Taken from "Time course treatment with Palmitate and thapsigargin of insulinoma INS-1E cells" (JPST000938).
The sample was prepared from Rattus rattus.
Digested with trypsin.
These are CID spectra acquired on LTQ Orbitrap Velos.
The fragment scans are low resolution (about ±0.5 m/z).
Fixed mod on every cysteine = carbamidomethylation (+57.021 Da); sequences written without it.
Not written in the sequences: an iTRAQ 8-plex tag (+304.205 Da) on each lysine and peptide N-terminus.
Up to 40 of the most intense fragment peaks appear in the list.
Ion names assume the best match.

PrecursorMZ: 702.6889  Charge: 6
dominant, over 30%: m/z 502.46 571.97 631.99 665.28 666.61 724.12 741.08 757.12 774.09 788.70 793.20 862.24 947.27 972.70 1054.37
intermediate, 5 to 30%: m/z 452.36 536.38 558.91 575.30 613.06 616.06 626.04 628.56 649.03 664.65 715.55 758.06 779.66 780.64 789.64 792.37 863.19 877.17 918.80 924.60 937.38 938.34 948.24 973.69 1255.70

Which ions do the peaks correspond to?
452.36 = b1, 502.46 = y6²⁺, 536.38 = b7²⁺, 558.91 = y7²⁺, 616.06 = y8²⁺, 628.56 = b9²⁺, 666.61 = y9²⁺, 724.12 = y10²⁺, 757.12 = y17³⁺ or b11²⁺, 780.64 = y18³⁺, 788.70 = y11²⁺, 862.24 = y12²⁺, 877.17 = y20³⁺, 918.80 = y13²⁺, 924.60 = b6, 947.27 = y14²⁺, 1054.37 = b16²⁺, 1255.70 = b9

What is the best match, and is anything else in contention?
FQSSAVM(ox)ALQEACEAYLVGLFEDTNLCAIHAK
Reliability: firm, 99%
Alternative assignments: nothing close

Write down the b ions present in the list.
b1, b6, b7, b9 and b16.

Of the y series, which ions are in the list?
y6, y7, y8, y9, y10, y11, y12, y13, y14, y18 and y20.

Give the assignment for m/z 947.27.
For m/z 947.27, the assignment is y14²⁺: the last 14 residues (GLFEDTNLCAIHAK), charge 2+.